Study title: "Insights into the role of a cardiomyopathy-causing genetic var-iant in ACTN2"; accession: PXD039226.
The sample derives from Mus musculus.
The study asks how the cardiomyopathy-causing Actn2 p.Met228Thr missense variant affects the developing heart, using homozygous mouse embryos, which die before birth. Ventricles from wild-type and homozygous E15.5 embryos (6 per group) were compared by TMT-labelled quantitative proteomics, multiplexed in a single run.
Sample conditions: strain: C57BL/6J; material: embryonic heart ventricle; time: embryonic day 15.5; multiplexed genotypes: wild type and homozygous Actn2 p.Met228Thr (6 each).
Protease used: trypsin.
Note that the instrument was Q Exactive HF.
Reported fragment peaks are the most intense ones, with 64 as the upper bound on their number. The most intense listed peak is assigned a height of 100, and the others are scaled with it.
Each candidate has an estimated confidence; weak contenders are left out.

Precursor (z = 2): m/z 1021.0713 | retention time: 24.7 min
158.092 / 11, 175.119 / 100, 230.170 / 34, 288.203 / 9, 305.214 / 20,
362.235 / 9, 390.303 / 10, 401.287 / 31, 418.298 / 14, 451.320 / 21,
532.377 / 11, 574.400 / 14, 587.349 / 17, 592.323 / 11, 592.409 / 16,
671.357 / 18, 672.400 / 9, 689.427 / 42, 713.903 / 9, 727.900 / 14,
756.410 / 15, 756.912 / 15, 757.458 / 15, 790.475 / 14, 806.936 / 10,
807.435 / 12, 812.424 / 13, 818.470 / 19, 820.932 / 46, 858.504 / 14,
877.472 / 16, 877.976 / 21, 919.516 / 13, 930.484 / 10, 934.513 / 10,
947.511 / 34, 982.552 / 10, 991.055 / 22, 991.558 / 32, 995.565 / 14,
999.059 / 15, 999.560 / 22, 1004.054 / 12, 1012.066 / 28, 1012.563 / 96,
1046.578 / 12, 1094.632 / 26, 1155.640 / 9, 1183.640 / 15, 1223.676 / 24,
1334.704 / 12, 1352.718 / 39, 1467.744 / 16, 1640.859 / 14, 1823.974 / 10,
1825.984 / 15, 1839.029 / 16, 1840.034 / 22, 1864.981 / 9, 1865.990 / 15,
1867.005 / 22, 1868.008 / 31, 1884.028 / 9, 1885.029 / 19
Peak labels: y1-17 at 158.092; y1 at 175.119; y2 at 288.203; tag ion at 305.214; a1 at 390.303; y3 at 401.287; b1 at 418.298; b2 at 574.400; y5 at 587.349; b7^2 at 592.323; b9^2 at 671.357; b3-17 at 672.400; b3 at 689.427; b10^2 at 727.900; b11^2 at 756.410; b11^2 M+1 at 756.912; y7 at 757.458; a4 at 790.475; y14^2 at 812.424; b4 at 818.470; b12^2 at 820.932; y8 at 858.504; b13^2 at 877.472; b13^2 M+1 at 877.976; a5 at 919.516; b5-17 at 930.484; b5 at 947.511; y9 at 995.565; p-18^2 at 1012.066; p-17^2 at 1012.563; b6 at 1046.578; y10 at 1094.632; a7 at 1155.640; b7 at 1183.640; y11 at 1223.676; y12-18 at 1334.704; y12 at 1352.718; y13 at 1467.744; b12 at 1640.859
Proposed sequence: (tmtpro)-LRDEEVHTGLGELLR (99%)
PTMs: a TMTpro tag on the N-terminus; Formula: C82[13C]7H150N24[15N]2O28; Theoretical neutral mass: 2040.1288 Da; Bonds covered: 14 of 14; Protein's organism: Mus musculus; Measured neutral mass: 2040.128 Da